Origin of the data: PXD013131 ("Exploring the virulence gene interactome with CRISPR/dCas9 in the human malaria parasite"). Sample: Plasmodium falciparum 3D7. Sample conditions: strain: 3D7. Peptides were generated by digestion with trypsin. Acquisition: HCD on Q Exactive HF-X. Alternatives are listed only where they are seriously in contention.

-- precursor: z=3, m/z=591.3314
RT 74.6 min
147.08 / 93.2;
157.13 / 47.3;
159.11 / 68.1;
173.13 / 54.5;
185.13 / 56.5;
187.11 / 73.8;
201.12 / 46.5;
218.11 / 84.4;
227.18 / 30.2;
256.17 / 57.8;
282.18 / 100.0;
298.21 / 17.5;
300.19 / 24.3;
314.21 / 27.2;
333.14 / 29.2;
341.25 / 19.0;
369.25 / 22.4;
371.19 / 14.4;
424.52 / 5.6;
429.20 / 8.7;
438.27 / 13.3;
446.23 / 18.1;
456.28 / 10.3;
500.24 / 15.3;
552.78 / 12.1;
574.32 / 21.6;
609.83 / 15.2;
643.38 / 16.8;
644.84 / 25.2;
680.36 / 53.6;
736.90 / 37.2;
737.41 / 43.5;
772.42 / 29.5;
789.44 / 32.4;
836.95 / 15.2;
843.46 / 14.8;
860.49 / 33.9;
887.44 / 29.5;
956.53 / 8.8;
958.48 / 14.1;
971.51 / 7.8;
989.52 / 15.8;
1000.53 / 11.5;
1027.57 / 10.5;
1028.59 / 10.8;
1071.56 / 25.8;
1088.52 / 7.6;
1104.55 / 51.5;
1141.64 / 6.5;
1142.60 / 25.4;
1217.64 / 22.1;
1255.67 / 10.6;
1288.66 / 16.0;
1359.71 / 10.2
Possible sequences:
#1 VSILAAIDEASKKLN(deam)AQ (98%)
Elemental formula: C77H134N20O27
Calculated monoisotopic mass: 1770.9727 Da
Matched intensity: 84%
Bond coverage: 15 of 16
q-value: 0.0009
Taxon: Bos taurus
Measured neutral mass: 1770.972 Da
Order not shown by the fragments: S11-K12
Peak labels:
| m/z | ion |
|---|---|
| 147.08 | y1 |
| 157.13 | int LA-CO |
| 159.11 | a2 |
| 173.13 | int SI-CO |
| 185.13 | int LA |
| 187.11 | b2 |
| 201.12 | int SI |
| 218.11 | y2 |
| 227.18 | int IL |
| 256.17 | int LAA |
| 282.18 | b3-H2O |
| 298.21 | int ILA |
| 300.19 | b3 |
| 314.21 | int SIL |
| 333.14 | y3 |
| 369.25 | int ILAA |
| 371.19 | int AAID |
| 429.20 | y4-NH3 |
| 446.23 | y4 |
| 552.78 | y10++ |
| 574.32 | y5 |
| 644.84 | y12++ |
| 680.36 | y13++ |
| 736.90 | y14++ |
| 737.41 | y14++ isotope |
| 772.42 | y7-NH3 |
| 789.44 | y7 |
| 836.95 | y16++ |
| 843.46 | y8-NH3 |
| 860.49 | y8 |
| 971.51 | y9-H2O |
| 989.52 | y9 |
| 1104.55 | y10 |
| 1217.64 | y11 |
| 1288.66 | y12 |
| 1359.71 | y13 |